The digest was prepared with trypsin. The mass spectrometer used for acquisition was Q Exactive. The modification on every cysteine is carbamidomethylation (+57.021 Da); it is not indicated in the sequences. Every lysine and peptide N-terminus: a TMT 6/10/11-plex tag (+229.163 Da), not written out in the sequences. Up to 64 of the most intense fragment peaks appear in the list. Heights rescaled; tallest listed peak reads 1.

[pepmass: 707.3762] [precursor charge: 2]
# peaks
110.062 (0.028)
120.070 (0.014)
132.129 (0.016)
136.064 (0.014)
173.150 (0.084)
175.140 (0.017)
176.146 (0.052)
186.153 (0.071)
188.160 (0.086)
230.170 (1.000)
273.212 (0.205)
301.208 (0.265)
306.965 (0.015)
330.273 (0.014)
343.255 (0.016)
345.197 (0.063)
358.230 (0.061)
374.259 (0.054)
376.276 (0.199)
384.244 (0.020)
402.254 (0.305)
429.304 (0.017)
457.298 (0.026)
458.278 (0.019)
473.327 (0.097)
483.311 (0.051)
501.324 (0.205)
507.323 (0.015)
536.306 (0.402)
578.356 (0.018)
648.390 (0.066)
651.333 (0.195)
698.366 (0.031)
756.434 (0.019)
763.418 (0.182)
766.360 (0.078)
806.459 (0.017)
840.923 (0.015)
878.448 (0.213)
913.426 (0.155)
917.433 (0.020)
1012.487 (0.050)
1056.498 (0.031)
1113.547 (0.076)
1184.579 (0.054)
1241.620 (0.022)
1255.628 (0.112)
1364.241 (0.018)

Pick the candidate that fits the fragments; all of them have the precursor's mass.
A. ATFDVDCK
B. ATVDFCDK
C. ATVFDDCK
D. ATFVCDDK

Chosen: C (ATVFDDCK).

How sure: 0.99
Peak annotations: cleaved tag 230.170, y2 536.306, b2 402.254, b1 301.208, b6 878.448, a1 273.212, b3 501.324, y1 376.276, y3 651.333, b5 763.418, y5 913.426, a3 473.327, y4 766.360, y7 1113.547, b4 648.390, a2 374.259, b3-18 483.311, y6 1012.487, p-18^2+ 698.366, b2-18 384.244